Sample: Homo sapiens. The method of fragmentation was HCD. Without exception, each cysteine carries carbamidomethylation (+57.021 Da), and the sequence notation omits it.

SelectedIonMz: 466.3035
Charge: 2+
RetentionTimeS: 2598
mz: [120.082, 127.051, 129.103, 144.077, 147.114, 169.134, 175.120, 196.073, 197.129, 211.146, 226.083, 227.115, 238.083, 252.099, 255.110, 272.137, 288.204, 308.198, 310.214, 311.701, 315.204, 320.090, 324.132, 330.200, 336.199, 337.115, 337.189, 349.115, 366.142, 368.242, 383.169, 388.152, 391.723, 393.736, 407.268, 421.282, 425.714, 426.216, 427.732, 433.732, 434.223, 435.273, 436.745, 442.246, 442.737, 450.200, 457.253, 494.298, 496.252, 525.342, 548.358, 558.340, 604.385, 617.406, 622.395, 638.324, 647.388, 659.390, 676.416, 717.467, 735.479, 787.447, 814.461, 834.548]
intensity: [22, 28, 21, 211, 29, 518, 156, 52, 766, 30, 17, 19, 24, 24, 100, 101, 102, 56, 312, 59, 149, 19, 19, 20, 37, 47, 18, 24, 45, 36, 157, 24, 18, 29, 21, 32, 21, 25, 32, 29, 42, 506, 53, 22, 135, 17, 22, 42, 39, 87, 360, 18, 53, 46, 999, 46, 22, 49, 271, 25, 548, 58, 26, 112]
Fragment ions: y1 at 147.114 | y3 at 315.204 | y5 at 525.342 | y6 at 622.395 | y6++ at 311.701 | y7 at 735.479 | y7++ at 368.242 | y8 at 834.548 | b2 at 197.129 | b3 at 310.214 | b4 at 407.268 | b6 at 617.406 | y1-H2O at 129.103 | a2 at 169.134 | int(LP) at 211.146 | int(LPP) at 308.198 | int(LPPL) at 421.282
Leading candidate: PVLPPLPAK
Conf.: almost certain
Modifications: none
Elemental formula: C46H78N10O10
Calculated mass: 930.5902 Da
Explained intensity: 54%
Cleavages seen: 6 of 8
Protein: Arf-GAP with Rho-GAP domain, ANK repeat and PH domain-containing protein 1 (ARAP1, Q96P48)
Residues: 139-147
Organism: Homo sapiens
Residues the ladder does not order: P5-L6, P7-A8